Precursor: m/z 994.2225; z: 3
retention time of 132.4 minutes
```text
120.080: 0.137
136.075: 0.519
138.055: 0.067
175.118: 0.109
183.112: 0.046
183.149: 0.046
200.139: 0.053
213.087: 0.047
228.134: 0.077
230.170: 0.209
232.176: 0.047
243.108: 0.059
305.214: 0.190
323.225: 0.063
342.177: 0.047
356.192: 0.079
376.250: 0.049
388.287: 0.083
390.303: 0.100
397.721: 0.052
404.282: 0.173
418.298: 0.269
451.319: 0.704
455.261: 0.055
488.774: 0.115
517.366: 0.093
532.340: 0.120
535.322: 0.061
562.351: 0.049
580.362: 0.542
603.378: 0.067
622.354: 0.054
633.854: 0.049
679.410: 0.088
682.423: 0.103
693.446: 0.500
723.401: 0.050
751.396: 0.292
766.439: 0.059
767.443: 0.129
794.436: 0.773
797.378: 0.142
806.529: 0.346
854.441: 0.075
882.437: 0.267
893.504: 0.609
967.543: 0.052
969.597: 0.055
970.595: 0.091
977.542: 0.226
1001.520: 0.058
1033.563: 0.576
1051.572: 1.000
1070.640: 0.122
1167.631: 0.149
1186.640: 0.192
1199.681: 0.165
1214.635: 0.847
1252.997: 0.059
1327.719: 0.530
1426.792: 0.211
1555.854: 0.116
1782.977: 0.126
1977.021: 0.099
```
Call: [TMTpro]-INFDVTGYIVGANIETYLLEK[TMTpro] - 0.99
PTMs: a TMTpro tag on the N-terminus and a TMTpro tag on K21
Molecular formula: C126[13C]14H220N26[15N]4O40
Matched intensity: 72%
Bonds covered: 16 of 20
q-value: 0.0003
Explained peaks:
mz,ion
1051.572,b7
1214.635,b8
794.436,b4
451.319,y1
893.504,b5
1033.563,b7-H2O
580.362,y2
1327.719,b9
136.075,Imm-Y
693.446,y3
806.529,y4
418.298,b1
1426.792,b10
1186.640,a8
305.214,whole tag
1199.681,y7
120.080,Imm-F
1070.640,y6
532.340,b2
390.303,a1
679.410,b3
356.192,GANI internal
228.134,NI internal
766.439,a4
243.108,GAN internal
969.597,y5
200.139,NI-CO internal
562.351,y2-H2O
342.177,VGAN internal

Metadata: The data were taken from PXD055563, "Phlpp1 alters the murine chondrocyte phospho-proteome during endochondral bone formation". The sample derives from Mus musculus. Sample conditions: material: chondrocytes; extract: total protein (unenriched); fraction: 03. The peptides result from digestion with trypsin. Run on Orbitrap Fusion Lumos.